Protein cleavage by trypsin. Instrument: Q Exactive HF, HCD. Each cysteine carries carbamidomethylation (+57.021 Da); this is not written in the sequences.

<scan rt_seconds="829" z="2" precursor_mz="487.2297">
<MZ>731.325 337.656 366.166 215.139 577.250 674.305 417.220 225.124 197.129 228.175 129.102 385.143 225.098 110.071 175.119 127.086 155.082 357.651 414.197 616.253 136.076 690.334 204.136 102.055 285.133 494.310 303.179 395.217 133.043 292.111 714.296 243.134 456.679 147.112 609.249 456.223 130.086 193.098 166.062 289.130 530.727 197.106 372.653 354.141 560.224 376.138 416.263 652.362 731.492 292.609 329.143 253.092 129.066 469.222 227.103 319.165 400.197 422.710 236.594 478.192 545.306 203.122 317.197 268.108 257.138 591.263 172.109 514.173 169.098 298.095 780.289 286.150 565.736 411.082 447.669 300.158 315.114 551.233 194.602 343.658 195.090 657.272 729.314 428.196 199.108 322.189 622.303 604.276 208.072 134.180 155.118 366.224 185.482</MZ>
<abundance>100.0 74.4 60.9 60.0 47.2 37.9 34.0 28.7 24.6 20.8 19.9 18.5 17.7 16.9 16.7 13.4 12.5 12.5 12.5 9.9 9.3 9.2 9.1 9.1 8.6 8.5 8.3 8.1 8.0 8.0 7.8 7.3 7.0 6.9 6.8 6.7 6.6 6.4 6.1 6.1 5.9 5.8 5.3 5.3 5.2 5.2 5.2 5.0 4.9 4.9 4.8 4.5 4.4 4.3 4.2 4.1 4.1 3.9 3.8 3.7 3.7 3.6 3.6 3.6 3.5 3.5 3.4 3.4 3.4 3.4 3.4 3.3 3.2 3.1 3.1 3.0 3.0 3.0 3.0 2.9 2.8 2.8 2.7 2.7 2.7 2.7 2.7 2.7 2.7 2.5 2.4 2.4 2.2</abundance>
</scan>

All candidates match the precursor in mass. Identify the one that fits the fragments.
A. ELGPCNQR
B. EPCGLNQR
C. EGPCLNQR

ELGPCNQR, labeled A. Tally of matched b and y ions: 12 for A, 5 for B and 5 for C.

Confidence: near certain
Fragment ions:
731.325: y6
337.656: y5^2
366.166: y6^2
215.139: a2
577.250: y4
674.305: y5
417.220: y3
225.124: b2-18
175.119: y1
127.086: internal GP-28
155.082: internal GP
357.651: y6-17^2
414.197: y7-17^2
102.055: a1
303.179: y2
133.043: C(cam) immonium
714.296: y6-17
243.134: b2
289.130: y4^2
560.224: y4-17
329.143: y5-17^2
400.197: y3-17
422.710: y7^2
286.150: y2-17
300.158: b3
315.114: internal GPC
657.272: y5-17
428.196: internal LGPC
Probably co-isolated: SHECKPEGYEICHDGK (4+), giving y1 147.112, y2 204.136, b2 225.098, b3 354.141, y4 456.223, b4 514.173, y5 616.253